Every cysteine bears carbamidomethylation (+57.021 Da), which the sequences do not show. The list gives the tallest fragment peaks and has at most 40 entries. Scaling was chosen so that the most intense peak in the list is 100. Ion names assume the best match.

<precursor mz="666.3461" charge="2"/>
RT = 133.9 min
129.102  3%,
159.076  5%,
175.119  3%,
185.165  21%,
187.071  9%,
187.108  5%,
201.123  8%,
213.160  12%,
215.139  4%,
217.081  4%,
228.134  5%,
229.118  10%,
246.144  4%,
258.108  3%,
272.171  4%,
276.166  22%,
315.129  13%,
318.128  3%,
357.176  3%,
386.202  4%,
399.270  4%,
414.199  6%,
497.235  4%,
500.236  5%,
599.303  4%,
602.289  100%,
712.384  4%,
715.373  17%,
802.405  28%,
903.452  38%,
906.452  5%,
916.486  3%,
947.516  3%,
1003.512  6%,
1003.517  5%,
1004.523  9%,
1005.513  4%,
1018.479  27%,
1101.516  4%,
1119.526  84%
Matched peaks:
602.289: y5+
1119.526: y10+
903.452: y8+
802.405: y7+
1018.479: y9+
276.166: y2+
185.165: a2+
715.373: y6+
213.160: b2+
201.123: int(SI)
215.139: int(LT)
1101.516: y10-H2O+
712.384: b7-H2O+
217.081: int(TD)
599.303: b6-H2O+
175.119: y1+
318.128: int(TDT)
Sequence: VLTDTSIPNDTR - 0.99
Chemical formula: C55H94N16O22 | Calculated monoisotopic mass: 1330.6729 Da | Cleavages seen: 8 of 11 | Measured neutral mass: 1330.678 Da | Order not shown by the fragments: V1-L2, P8-D10

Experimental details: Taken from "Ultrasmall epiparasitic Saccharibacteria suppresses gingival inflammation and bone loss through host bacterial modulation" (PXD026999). The sample is from Schaalia odontolytica. The study asks how association with the ultrasmall epibiont Saccharibacteria (TM7) changes its host bacterium Schaalia odontolytica XH001 and its ability to induce periodontal inflammation. Cell wall proteomes of XH001 cultures with and without the TM7 epibiont (5 biological replicates each) were compared by nanoLC-MS/MS. Conditions of this sample: material: cell wall; medium: brain heart infusion (BHI) broth; time: 24 h growth; extract: mutanolysin-released cell wall proteins. Digestion: trypsin. The instrument in this experiment was Orbitrap Fusion.